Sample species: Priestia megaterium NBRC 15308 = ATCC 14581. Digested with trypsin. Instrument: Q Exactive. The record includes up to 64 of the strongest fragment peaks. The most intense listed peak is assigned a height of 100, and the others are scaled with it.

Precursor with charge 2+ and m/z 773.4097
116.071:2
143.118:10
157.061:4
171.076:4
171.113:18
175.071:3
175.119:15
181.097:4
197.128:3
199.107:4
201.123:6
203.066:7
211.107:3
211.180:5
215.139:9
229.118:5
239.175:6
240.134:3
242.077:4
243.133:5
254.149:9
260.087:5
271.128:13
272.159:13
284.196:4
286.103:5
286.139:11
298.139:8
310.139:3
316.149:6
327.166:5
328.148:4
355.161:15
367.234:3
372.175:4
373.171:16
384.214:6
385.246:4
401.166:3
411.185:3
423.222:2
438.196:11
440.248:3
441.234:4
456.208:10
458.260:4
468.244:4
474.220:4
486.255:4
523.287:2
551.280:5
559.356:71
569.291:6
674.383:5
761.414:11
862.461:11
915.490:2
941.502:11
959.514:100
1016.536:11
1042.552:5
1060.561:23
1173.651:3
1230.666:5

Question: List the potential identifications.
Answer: SDLGLTPTSDGTIIR (prob. 0.99)

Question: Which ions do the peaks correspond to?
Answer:
959.51 y9
559.36 y5
1060.56 y10
171.11 internal LG
373.17 b4
355.16 b4-18
175.12 y1
272.16 internal GLT
286.14 internal DLG
862.46 y8
941.50 y9-18
761.41 y7
143.12 internal LG-28
254.15 internal GLT-18
215.14 internal LT
298.14 b3-18
203.07 b2
316.15 b3
201.12 internal DL-28
569.29 b6-18
229.12 internal DL
674.38 y6
1230.67 y12
1042.55 y10-18
260.09 internal SDG
284.20 internal LGL
199.11 internal TP
458.26 a5
486.26 b5
468.24 b5-18
181.10 internal TP-18
385.25 internal LGLT
242.08 internal SDG-18
197.13 internal LT-18
401.17 internal PTSD
175.07 a2
1173.65 y11
423.22 y8-17^2